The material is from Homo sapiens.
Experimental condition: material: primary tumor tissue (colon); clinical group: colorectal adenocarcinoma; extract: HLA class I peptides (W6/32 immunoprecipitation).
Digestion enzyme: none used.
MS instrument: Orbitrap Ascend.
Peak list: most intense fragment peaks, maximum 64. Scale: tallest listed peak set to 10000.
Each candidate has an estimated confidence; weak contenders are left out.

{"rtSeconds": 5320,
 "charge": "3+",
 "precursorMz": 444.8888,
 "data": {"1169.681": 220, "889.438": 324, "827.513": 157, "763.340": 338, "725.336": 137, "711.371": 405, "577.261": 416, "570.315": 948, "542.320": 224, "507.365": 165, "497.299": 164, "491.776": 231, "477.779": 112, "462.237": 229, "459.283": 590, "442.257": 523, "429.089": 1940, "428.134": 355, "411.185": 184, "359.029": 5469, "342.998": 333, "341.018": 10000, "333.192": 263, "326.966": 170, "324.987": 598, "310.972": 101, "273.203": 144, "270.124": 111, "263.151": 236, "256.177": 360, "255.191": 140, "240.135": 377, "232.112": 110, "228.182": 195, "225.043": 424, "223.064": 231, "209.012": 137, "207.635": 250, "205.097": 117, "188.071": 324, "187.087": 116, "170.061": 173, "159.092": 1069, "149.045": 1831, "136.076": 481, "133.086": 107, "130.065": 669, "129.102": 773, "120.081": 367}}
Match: RVWQWDEKW [90%]
PTMs: none
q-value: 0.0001
Protein: Transcription elongation factor SPT6 (SUPT6H, Q7KZ85)
Residues: 395-403
Precursor neutral mass: 1331.645 Da
Stretches of unproven order: R1-V2
Fragment ions:
159.092	Imm-W
570.315	b4+
442.257	b3+
577.261	y4+
120.081	b2-NH3++
256.177	b2+
763.340	y5+
333.192	y2+
462.237	y3+
542.320	a4+
228.182	a2+
205.097	y1+
187.087	y1-H2O+